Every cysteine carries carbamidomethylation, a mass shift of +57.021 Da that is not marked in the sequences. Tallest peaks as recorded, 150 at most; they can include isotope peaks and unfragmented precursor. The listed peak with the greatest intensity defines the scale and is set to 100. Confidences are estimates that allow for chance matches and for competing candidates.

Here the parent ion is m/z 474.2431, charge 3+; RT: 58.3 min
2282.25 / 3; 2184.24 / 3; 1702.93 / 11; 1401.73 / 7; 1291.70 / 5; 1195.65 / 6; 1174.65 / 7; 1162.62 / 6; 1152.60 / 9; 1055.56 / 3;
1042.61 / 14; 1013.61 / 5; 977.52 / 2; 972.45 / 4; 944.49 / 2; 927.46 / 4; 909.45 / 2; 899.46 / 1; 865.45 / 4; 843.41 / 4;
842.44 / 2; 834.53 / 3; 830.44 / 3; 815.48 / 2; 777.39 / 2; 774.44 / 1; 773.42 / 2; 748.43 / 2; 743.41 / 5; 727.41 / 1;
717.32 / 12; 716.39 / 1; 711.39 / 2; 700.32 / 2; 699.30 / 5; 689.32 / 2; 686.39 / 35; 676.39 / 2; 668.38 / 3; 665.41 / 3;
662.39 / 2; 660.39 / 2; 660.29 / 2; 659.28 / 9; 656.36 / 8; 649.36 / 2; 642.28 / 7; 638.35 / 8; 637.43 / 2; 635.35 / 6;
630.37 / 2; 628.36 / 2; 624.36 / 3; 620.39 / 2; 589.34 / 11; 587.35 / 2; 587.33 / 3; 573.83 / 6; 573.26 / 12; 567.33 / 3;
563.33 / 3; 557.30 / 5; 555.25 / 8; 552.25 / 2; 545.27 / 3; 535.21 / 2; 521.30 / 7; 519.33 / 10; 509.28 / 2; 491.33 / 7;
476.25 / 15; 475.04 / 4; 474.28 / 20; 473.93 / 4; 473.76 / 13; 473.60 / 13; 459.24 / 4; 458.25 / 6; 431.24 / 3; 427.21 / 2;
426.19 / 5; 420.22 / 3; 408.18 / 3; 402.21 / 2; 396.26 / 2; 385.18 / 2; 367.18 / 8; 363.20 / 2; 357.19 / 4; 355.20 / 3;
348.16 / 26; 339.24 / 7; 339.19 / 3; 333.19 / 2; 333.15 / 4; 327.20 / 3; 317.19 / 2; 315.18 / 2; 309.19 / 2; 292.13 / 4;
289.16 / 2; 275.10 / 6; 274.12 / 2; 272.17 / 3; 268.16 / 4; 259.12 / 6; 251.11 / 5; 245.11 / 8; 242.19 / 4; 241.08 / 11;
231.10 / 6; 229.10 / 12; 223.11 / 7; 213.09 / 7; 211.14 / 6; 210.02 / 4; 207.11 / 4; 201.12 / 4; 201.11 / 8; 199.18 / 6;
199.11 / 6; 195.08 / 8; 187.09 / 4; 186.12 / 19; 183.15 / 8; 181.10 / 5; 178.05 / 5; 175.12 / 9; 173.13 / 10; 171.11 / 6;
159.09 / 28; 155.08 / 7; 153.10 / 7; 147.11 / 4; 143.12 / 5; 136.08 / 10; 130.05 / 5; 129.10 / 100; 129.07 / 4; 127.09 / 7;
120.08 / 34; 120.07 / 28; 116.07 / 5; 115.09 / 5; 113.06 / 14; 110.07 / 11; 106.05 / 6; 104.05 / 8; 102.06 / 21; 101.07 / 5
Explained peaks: y1 +T (120.07) | y2 +M (251.11) | y3 +P (348.16) | y4 +K (476.25) | y5 +L (589.34) | y6 +P (686.39) | y7 +G (743.41) | y8 +S (830.44) | y9 +F (977.52) | y11 +GK (1162.62) | y4-H2O (458.25) | y6-H2O (668.38) | y7-H2O 2+ (363.20) | b2-H2O (241.08) | b4-H2O (426.19) | b5-H2O (573.26) | b7-H2O (717.32) | b8-NH3 2+ (408.18) | b9-H2O (927.46) | b10-H2O (1055.56) | b11-H2O (1152.60) | a1 (102.06) | a2 (231.10) | internal-GPL (268.16) | internal-FSG-H2O (274.12) | internal-FSG (292.13) | internal-GKF (333.19) | internal-PLK (339.24) | internal-KPM (357.19) | internal-GPLK (396.26) | internal-GKFS (420.22) | internal-PLKPM (567.33) | imm(M) (104.05) | imm(F) (120.08)
Best candidate: EEGKFSGPLKPMT (0.99)
Molecular formula: C63H101N15O20S | Monoisotopic mass: 1419.7068 Da | Precursor error: +0.5 ppm | Protein's organism: Mus musculus | Observed mass: 1419.707 Da

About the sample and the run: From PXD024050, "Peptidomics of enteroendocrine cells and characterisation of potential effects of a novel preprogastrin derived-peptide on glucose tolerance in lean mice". The material is from Mus musculus. Digestion: none; peptides measured without protease treatment. Mass spectrometer used: Q Exactive.